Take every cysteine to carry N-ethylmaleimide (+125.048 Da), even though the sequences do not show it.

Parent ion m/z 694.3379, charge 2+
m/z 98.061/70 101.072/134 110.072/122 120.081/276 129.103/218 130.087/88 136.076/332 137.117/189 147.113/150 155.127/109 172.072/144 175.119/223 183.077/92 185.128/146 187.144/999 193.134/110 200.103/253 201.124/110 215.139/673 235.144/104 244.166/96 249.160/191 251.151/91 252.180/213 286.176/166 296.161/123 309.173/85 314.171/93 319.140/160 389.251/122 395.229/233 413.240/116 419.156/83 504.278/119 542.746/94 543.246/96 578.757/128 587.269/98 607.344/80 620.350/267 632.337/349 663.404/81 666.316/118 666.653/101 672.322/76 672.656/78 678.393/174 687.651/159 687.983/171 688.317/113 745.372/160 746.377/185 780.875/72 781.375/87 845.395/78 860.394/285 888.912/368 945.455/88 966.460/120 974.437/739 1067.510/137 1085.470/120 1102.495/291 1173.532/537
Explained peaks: [(101.072, "Imm-Q"), (175.119, "y(1)"), (185.128, "int LA"), (187.144, "a(2)"), (200.103, "int AQ"), (215.139, "b(2)"), (286.176, "b(3)"), (389.251, "y(3)"), (504.278, "y(4)"), (542.746, "y(9)-H2O^2+"), (543.246, "y(9)-H2O^2+ M+1"), (578.757, "y(10)-NH3^2+"), (587.269, "y(10)^2+"), (632.337, "y(6)"), (860.394, "y(7)"), (974.437, "y(8)"), (1085.470, "y(9)-NH3"), (1102.495, "y(9)"), (1173.532, "y(10)")]
Peptide: TLAQNCGAN(+0.98)TIR
Chance of being right: 0.99
Mods: deamidation on N9; Formula: C56H94N18O21S; Precursor mass error: +3.7 ppm; Backbone bonds with an ion: 8 of 11; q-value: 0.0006; Protein match: T-complex protein 1 subunit gamma (CCT3, P48605); Species: Drosophila melanogaster

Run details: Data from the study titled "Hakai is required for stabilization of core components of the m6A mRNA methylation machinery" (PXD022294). The sample material stems from Drosophila melanogaster. The study asks how the E3 ubiquitin ligase Hakai contributes to the m6A mRNA methyltransferase complex in Drosophila S2R+ cells. Proteome analyses compared Hakai-depleted cells with lacZ dsRNA control cells using SILAC forward and reverse label swaps, and label-free proteomes were acquired for control knockdowns. Experimental condition: strain: S2R+; material: cells; silac mix: Hakai knockdown (heavy) vs lacZ control knockdown (light), forward. Digestion protease: trypsin. Spectra were recorded on Q Exactive Plus using HCD fragmentation.